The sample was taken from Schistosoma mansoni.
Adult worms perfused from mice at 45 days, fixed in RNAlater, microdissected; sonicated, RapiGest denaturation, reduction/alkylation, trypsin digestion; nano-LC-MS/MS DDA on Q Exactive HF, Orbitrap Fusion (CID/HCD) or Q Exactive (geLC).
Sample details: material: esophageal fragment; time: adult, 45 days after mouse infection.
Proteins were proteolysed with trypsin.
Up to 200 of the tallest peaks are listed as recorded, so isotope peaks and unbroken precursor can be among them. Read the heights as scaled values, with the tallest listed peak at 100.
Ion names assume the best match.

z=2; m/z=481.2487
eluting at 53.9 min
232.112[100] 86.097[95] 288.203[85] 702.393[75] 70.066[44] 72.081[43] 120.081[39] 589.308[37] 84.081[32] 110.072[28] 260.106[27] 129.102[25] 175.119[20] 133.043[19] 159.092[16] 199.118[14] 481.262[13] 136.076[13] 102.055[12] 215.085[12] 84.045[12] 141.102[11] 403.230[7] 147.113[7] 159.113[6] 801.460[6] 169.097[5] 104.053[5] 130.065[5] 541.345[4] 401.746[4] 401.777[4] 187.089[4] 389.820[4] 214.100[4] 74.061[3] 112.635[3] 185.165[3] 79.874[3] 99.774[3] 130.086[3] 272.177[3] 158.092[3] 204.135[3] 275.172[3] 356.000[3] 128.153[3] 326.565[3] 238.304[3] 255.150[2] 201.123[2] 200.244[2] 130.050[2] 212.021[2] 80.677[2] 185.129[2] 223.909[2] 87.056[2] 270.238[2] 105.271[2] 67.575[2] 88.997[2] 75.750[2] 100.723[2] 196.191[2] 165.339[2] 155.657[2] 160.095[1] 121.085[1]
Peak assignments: 72.081 imm V, 86.097 imm L/I, 133.043 a1, 158.092 y1-NH3, 159.092 imm W, 160.095 imm W iso1, 175.119 y1, 232.112 a2, 260.106 b2, 288.203 y2, 403.230 y3, 589.308 y4, 702.393 y5, 801.460 y6
Best match: C[+57.0215]VIWDLR (prob. 99%)
PTMs: carbamidomethylation on C1
Theoretical neutral mass: 960.4851 Da
Precursor error: -2.4 ppm
Share of listed intensity explained: 58%
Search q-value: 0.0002
Organism: Schistosoma mansoni
Measured neutral mass: 960.483 Da
Order taken from the database: none